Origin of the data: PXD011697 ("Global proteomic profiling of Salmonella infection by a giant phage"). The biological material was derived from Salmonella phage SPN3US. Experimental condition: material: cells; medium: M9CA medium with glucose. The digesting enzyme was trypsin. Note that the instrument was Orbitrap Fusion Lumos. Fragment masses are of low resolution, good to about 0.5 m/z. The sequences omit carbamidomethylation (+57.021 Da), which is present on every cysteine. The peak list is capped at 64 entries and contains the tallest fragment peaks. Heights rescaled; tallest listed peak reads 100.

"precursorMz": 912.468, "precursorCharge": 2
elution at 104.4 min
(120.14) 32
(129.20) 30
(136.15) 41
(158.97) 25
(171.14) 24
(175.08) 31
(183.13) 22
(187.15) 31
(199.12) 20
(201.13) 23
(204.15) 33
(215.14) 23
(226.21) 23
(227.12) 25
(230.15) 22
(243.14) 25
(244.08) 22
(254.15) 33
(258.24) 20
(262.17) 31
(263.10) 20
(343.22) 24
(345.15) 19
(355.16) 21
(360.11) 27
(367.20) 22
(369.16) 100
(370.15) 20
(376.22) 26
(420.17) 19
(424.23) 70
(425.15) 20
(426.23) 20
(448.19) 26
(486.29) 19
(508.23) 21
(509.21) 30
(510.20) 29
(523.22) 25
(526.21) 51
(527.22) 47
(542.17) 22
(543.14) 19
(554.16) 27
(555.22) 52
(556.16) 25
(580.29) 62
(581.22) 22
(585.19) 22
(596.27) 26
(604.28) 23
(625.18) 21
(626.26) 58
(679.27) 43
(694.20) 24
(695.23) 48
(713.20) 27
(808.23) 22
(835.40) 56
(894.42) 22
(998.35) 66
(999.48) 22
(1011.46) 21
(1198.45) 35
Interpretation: [+26.0157]-LNDWASIYGVVGVGYGK
Posterior probability: 90%
Next best: none found
Mods: an acetaldehyde adduct on the N-terminus
Calculated mass: 1822.9254 Da
Share of listed intensity explained: 48%
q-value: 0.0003
Measured neutral mass: 1822.921 Da
Order not fixed by the main ion series: L1-N2, G9-V10, G16-K17
Annotated peaks: {"369.16": "b3", "424.23": "y4", "998.35": "y10", "580.29": "y6", "626.26": "b5", "835.40": "y9", "555.22": "b4", "695.23": "b6-H2O", "679.27": "y7", "136.15": "immonium Y", "1198.45": "y12", "254.15": "b2", "204.15": "y2", "713.20": "b6", "523.22": "y5", "556.16": "b4 M+1", "158.97": "immonium W", "226.21": "a2", "999.48": "y10 M+1", "581.22": "y6 M+1", "367.20": "y3", "370.15": "b3 M+1", "425.15": "y4 M+1"}